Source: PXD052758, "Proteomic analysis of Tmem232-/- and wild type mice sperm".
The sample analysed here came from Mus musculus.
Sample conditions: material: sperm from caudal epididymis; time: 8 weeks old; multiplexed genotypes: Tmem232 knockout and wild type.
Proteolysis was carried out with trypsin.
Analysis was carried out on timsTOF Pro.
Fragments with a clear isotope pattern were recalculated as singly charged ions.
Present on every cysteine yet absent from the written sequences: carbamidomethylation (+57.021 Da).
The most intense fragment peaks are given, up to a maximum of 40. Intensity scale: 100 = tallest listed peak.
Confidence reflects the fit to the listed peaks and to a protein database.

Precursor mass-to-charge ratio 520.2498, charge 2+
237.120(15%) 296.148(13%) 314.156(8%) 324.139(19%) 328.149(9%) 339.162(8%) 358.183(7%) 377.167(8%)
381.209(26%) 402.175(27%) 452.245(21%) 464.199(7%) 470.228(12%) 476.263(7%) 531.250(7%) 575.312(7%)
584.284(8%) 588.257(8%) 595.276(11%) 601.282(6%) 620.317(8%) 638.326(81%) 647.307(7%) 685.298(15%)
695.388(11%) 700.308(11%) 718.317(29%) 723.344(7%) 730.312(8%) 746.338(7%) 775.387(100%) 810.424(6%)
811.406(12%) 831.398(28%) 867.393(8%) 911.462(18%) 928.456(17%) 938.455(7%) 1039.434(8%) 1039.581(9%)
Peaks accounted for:
* 381.209 = y3 +SFK
* 452.245 = y4 +A
* 638.326 = y5 +W
* 775.387 = y6 +H
* 938.455 = y7 +Y
* 402.175 = b3 +TYH
* 588.257 = b4 +W
* 746.338 = b6 +AS
* 620.317 = y5-H2O
* 237.120 = a2
Peptide candidates:
  TYHWASFK, probability 99%
Modifications: none | Elemental formula: C51H66N12O12 | Theoretical neutral mass: 1038.4923 Da | Precursor mass error: -7.0 ppm | Intensity explained: 47% | Bonds covered: 6 of 7 | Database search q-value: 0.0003 | Precursor neutral mass: 1038.485 Da | Residues whose order the peaks leave open: F7-K8